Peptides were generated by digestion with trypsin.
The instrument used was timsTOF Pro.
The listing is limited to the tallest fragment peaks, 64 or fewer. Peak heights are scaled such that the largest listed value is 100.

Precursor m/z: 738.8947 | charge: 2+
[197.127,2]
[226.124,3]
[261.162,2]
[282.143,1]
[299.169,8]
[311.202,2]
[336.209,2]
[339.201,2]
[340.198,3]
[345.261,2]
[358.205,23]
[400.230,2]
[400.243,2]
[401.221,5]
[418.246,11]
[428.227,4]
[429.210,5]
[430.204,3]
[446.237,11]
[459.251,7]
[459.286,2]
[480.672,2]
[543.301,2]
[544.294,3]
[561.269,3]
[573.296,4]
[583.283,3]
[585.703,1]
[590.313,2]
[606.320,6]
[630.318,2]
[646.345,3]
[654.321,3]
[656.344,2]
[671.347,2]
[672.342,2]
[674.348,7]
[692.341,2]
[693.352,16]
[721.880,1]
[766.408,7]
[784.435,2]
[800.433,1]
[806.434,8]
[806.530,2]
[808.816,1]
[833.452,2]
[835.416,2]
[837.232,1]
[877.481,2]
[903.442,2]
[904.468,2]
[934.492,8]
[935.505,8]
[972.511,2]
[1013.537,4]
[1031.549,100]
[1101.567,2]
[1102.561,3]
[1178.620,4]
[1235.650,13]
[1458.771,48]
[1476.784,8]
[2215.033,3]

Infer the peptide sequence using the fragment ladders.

The neutral mass calculated from the precursor m/z 738.8947 and charge 2+ is 1475.775 Da.

Series: y; read from: C-terminus; start: water plus a proton (19.018):
y? 358.205: +339.187 = a gap that this step does not resolve
y? 459.251: +101.046 = T
y? 606.320: +147.069 = F
y? 693.352: +87.032 = S
y? 806.434: +113.082 = L/I
y? 877.481: +71.047 = A
y? 934.492: +57.011 = G
y? 1031.549: +97.057 = P
y? 1178.620: +147.071 = F
y? 1235.650: +57.030 = G
Interval from the last y ion to the full peptide (MH+): 241.13 = a mass that would fit L/I + Q

The b ladder begins at 1.007 (a proton) and is read from the N-terminus:
b? 299.169: +298.162 = a gap that this step does not resolve
b? 446.237: +147.068 = F
b? 671.347: +225.110 = a mass that would fit P + Q
b? 784.435: +113.088 = L/I

From these steps alone: <gap 241.13>GFPGALSFT<gap 339.187>. I and L are not distinguished.

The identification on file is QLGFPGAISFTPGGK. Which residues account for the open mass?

The gap of 241.13 is QL, calculated 241.143.
The gap of 339.187 is PGGK, calculated 339.191.
Peptide mass: 1475.777 Da (calculated).

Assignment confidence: near certain
Peak labels:
| m/z | ion |
|---|---|
| 358.21 | y4 |
| 459.25 | y5 +T |
| 606.32 | y6 +F |
| 693.35 | y7 +S |
| 806.43 | y8 +I |
| 877.48 | y9 +A |
| 934.49 | y10 +G |
| 1031.55 | y11 +P |
| 1178.62 | y12 +F |
| 1235.65 | y13 +G |
| 299.17 | b3 +QLG |
| 446.24 | b4 +F |
| 671.35 | b7 +PGA |
| 784.44 | b8 +I |
| 340.20 | y4-H2O |
| 1013.54 | y11-H2O |
| 282.14 | b3-NH3 |
| 428.23 | b4-H2O |
| 429.21 | b4-NH3 |
| 583.28 | b6-NH3 |
| 654.32 | b7-NH3 |
| 766.41 | b8-H2O |
| 1101.57 | b11-H2O |
| 1102.56 | b11-NH3 |
| 418.25 | a4 |
| 1476.78 | prec |
| 339.20 | internal PGAI |
| 573.30 | internal PGAISF |